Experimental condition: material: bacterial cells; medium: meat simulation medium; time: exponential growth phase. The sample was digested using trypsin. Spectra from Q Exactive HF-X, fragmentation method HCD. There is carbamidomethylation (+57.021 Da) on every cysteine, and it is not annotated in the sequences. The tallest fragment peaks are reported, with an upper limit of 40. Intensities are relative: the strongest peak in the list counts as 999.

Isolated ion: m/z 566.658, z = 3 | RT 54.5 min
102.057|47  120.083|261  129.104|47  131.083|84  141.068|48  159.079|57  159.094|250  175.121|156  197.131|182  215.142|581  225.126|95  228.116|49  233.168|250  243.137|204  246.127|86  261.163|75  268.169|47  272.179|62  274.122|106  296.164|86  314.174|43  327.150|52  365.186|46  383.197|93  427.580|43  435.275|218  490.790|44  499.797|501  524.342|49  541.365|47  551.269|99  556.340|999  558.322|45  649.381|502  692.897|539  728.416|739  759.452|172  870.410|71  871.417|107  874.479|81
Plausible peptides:
#1 ELASWIEASGLPIRR - almost certain, 99%
Mods: none; Formula: C76H124N22O22; Calculated monoisotopic mass: 1696.9261 Da; Share of listed intensity explained: 77%; Backbone bonds with an ion: 8 of 14; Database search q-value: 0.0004; Organism: Carnobacterium maltaromaticum; Residues whose order the peaks leave open: E1-L2, A8-L11, P12-R14
Ion assignments:
102.057|47 [a1+]  120.083|261 [none]  129.104|47 [none]  131.083|84 [internal AS-CO]  141.068|48 [internal AS-H2O]  159.079|57 [internal AS]  159.094|250 [W immonium]  175.121|156 [y1+]  197.131|182 [none]  215.142|581 [a2+]  225.126|95 [b2-H2O+]  228.116|49 [none]  233.168|250 [none]  243.137|204 [b2+]  246.127|86 [internal SW-CO]  261.163|75 [none]  268.169|47 [internal GLP]  272.179|62 [none]  274.122|106 [internal SW]  296.164|86 [b3-H2O+]  314.174|43 [b3+]  327.150|52 [none]  365.186|46 [none]  383.197|93 [b4-H2O+]  427.580|43 [none]  435.275|218 [y8++]  490.790|44 [y9-H2O++]  499.797|501 [y9++]  524.342|49 [y4-NH3+]  541.365|47 [y4+]  551.269|99 [none]  556.340|999 [y10++]  558.322|45 [none]  649.381|502 [y11++]  692.897|539 [y12++]  728.416|739 [y13++]  759.452|172 [none]  870.410|71 [none]  871.417|107 [none]  874.479|81 [none]